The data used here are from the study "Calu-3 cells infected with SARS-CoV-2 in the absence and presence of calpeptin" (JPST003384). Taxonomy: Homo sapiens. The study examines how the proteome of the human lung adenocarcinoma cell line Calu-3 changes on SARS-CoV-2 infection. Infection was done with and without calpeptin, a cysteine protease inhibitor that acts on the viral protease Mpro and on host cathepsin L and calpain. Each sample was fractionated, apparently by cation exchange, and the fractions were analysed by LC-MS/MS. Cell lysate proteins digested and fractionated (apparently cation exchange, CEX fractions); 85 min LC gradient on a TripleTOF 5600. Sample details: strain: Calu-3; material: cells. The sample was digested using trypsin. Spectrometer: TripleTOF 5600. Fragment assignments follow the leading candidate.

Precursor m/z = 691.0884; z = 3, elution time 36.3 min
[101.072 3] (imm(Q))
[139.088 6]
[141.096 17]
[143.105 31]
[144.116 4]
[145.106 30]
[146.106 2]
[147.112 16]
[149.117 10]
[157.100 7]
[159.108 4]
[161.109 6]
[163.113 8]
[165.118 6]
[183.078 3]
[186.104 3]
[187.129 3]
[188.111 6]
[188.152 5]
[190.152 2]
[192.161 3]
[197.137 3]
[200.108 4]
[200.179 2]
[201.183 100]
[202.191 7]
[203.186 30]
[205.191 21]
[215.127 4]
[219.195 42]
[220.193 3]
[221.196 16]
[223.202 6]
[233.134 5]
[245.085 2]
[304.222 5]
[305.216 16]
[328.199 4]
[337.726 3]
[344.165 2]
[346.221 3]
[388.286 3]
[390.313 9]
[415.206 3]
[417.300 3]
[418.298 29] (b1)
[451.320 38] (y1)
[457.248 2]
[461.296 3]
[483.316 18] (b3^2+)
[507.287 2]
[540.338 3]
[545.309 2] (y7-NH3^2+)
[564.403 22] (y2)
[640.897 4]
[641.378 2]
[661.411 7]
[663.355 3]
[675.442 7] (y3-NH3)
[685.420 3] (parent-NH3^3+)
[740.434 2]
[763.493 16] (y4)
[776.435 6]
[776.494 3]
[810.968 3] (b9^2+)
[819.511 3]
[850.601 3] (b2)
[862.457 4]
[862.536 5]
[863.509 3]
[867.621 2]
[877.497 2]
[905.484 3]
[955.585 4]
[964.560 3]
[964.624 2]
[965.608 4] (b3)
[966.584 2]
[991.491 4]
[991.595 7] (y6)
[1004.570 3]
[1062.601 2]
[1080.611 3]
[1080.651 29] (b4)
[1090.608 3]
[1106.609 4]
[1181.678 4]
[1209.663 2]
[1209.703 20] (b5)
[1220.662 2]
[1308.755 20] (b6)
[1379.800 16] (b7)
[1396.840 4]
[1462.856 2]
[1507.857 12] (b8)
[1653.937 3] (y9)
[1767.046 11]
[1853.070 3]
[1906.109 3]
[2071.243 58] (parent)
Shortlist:
* [iTRAQ8plex]-LK[iTRAQ8plex]DDEVAQLK[iTRAQ8plex] - almost certain, 99%
Elemental formula: C71[13C]21H159N22[15N]3O27
Share of listed intensity explained: 34%
Bond coverage: 9 of 9
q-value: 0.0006
Protein: L-lactate dehydrogenase B chain (LDHB, P07195)
Position in protein: 309-318
Taxon: Homo sapiens
Precursor neutral mass: 2070.243 Da